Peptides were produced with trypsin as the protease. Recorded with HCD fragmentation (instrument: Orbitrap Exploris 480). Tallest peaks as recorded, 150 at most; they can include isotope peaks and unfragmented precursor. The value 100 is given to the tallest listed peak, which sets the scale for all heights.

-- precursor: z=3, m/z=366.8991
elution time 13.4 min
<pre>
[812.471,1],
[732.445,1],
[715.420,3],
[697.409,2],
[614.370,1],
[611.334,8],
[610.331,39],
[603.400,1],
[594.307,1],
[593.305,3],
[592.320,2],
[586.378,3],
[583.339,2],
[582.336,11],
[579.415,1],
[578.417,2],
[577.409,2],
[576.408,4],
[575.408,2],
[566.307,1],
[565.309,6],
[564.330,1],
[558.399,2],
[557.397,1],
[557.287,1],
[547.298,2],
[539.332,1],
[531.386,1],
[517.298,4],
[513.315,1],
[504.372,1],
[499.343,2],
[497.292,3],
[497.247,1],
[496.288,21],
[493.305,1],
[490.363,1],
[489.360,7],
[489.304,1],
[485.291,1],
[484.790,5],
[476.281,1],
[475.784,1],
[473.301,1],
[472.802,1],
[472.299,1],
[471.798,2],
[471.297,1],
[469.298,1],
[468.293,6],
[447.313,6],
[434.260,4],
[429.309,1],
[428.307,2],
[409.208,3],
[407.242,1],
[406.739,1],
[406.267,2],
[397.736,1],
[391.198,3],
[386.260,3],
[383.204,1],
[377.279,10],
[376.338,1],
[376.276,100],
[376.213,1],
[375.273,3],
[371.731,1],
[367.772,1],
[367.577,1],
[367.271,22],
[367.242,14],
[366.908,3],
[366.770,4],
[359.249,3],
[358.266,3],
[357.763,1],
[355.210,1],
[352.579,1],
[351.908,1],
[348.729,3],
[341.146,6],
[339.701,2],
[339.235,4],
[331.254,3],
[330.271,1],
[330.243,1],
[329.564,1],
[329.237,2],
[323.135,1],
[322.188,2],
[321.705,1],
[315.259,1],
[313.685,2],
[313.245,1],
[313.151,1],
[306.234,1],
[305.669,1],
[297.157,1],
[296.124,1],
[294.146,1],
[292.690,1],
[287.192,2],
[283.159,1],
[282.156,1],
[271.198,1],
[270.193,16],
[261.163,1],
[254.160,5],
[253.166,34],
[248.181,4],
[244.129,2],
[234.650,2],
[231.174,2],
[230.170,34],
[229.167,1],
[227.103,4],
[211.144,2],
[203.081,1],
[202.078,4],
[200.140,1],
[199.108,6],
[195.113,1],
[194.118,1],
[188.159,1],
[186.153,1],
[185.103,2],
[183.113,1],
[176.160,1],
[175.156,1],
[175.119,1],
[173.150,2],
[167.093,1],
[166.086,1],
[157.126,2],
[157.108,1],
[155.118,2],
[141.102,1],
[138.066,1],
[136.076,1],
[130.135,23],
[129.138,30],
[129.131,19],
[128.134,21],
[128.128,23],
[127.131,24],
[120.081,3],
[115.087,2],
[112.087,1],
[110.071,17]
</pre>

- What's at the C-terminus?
  Residue: lysine (K).

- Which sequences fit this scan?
  LRPENIK[TMT6plex]
Probability correct: 98%

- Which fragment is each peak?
  376.276: y1 +K[TMT6plex]; 489.360: y2 +I; 603.400: y3 +N; 732.445: y4 +E; 493.305: y6++ +RP; 270.193: b2 +LR; 496.288: b4 +PE; 610.331: b5 +N; 305.669: b5++; 358.266: y1-H2O; 359.249: y1-NH3; 586.378: y3-NH3; 715.420: y4-NH3; 812.471: y5-NH3; 406.739: y5-NH3++; 484.790: y6-NH3++; 253.166: b2-NH3; 175.119: b3-H2O++; 592.320: b5-H2O; 593.305: b5-NH3; 297.157: b5-NH3++; 468.293: a4; 582.336: a5; 199.108: internal-PE-CO; 227.103: internal-PE; 254.160: internal-RP; 323.135: internal-PEN-H2O; 341.146: internal-PEN; 383.204: internal-RPE; 497.247: internal-RPEN; 112.087: immonium R-NH3; 230.170: tag ion; 127.131: reporter; 128.128: reporter; 128.134: reporter; 129.131: reporter; 129.138: reporter; 130.135: reporter; 231.174: tag ion isotope; 271.198: b2 isotope; 377.279: y1 isotope; 407.242: y5-NH3++ isotope; 469.298: a4 isotope; 485.291: y6-NH3++ isotope; 490.363: y2 isotope; 497.292: b4 isotope; 583.339: a5 isotope; 594.307: b5-NH3 isotope; 611.334: b5 isotope